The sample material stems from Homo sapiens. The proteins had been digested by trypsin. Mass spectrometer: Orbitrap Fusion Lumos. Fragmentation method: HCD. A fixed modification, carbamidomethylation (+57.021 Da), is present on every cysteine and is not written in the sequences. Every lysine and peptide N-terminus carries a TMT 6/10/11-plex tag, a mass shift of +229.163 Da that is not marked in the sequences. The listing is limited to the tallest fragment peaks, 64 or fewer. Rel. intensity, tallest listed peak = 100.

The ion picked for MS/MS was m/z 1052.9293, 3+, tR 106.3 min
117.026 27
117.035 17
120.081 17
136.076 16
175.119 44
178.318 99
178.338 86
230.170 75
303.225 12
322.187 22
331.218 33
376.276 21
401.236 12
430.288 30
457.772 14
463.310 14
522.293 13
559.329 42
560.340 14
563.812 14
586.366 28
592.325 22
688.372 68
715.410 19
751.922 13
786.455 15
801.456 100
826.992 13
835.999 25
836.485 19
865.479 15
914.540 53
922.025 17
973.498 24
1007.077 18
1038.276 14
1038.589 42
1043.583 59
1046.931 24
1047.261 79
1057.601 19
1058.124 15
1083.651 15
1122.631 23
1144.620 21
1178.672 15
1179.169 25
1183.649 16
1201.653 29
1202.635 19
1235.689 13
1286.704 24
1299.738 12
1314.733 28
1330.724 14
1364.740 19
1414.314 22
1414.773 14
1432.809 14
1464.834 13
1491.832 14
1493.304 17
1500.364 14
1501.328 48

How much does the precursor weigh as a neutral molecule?
From (m/z − 1.00728) × 3 we get 3155.766 Da.

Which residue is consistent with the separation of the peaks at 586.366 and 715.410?
With a residue mass of 129.043, glutamate (E) matches the gap of 129.044.

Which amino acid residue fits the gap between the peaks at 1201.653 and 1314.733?
A difference of 113.080 is observed; it matches leucine or isoleucine (L/I), residue mass 113.084.

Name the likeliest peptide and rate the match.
{"TVEELLETGLIQVATKEEELNAIR": "confident, 99%"}

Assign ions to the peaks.
y(1) = 175.119, whole tag = 230.170, a(1) = 303.225, b(1) = 331.218, b(2) = 430.288, b(3) = 559.329, y(5) = 586.366, b(4) = 688.372, y(6) = 715.410, y(11)++ = 751.922, b(5) = 801.456, y(13)++ = 865.479, b(6) = 914.540, y(14)++ = 922.025, y(8) = 973.498, y(16)++ = 1007.077, b(7) = 1043.583, parent-H2O+++ = 1046.931, parent-NH3+++ = 1047.261, y(17)++ = 1057.601, b(16)-H2O++ = 1083.651, b(8) = 1144.620, y(19)++ = 1178.672, y(19)++ isotope = 1179.169, b(9)-H2O = 1183.649, b(9) = 1201.653, y(21)++ = 1299.738, b(10) = 1314.733, y(10)-NH3 = 1414.773, b(23)++ = 1491.832

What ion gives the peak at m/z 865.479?
m/z 865.479 is y(13)++: the last 13 residues (QVATKEEELNAIR), charge 2+.

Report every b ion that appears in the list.
b1, b2, b3, b4, b5, b6, b7, b8, b9, b10 and b23.

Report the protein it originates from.
Kinectin (KTN1, Q86UP2), residues 746 to 769.